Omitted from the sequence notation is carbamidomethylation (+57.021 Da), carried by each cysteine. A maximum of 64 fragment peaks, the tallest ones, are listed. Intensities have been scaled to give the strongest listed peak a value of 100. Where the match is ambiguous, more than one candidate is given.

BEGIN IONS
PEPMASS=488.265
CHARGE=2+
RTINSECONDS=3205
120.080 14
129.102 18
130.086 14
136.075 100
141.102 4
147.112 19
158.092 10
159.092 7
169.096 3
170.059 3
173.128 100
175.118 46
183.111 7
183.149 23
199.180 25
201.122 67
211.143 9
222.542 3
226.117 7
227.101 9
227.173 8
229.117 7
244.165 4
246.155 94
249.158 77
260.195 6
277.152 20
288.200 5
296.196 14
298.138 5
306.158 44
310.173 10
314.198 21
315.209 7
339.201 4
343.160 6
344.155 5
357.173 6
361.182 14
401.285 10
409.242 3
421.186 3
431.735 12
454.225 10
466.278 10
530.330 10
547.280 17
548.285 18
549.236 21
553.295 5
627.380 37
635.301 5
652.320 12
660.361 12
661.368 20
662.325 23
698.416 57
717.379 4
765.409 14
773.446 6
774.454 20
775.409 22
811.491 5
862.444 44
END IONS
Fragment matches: y1 (175.12), y2 (306.16), y3 (421.19), y5 (662.33), y6 (775.41), y7 (862.44), b2 (201.12), y1-NH3 (158.09), b2-H2O (183.11), b3-H2O (296.20), a2 (173.13), internal IQD (357.17)
Proposed sequence: ISLIQDMR (confident, 99%)
Modifications: none
Chemical formula: C41H74N12O13S
Calculated monoisotopic mass: 974.5219 Da
Matched intensity: 31%
Bond coverage: 6 of 7
Protein match: DENN domain-containing protein 5A (Dennd5a, Q6PAL8)
Location: 862-869
Measured neutral mass: 974.515 Da
Stretches of unproven order: I4-Q5

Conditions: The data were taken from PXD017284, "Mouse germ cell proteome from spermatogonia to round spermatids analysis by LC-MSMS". The sample comes from Mus musculus. Sample conditions: material: male germ cells; fraction: fraction 3. Protein digestion was performed with trypsin. How were the spectra acquired? On Q Exactive HF, using HCD.